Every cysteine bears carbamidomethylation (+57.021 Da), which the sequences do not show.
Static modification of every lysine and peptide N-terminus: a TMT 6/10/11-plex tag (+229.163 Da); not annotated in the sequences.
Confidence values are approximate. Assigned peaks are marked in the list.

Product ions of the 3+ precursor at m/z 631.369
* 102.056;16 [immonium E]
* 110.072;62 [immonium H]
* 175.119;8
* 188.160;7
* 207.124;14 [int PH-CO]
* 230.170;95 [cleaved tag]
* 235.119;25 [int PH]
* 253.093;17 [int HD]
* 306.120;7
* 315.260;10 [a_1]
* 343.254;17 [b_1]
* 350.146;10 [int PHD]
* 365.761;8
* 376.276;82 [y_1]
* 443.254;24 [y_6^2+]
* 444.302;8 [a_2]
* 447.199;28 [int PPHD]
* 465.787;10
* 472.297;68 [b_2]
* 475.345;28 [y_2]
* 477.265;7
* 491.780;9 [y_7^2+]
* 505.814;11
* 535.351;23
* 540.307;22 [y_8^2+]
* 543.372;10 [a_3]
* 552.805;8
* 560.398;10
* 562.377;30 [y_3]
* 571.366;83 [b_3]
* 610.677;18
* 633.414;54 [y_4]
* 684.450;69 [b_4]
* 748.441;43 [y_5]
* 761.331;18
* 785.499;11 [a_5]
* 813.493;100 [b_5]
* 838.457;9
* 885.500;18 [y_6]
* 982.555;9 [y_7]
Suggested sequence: LEVLEPPHDASVK, 99%
PTMs: only the fixed ones; Chemical formula: C80[13C]8H144N18[15N]2O25; Matched intensity: 87%; Cleavages seen: 12 of 12; Protein: Obscurin (Obscn, A2AAJ9); Position in protein: 5378-5390; Species: Mus musculus; Measured neutral mass: 1891.085 Da

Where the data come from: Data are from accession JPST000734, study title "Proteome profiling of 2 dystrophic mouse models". Sample source (organism): Mus musculus. Sample conditions: strain: C57BL/6 background; material: tibialis anterior muscle; health: mixed: healthy and Duchenne muscular dystrophy models; time: 16 weeks of age; multiplexed genotypes: wild type, mdx, mdx52 (3 mice each); fraction: IEF fraction 55. Digest: trypsin. Fragmentation: HCD; instrument: Q Exactive.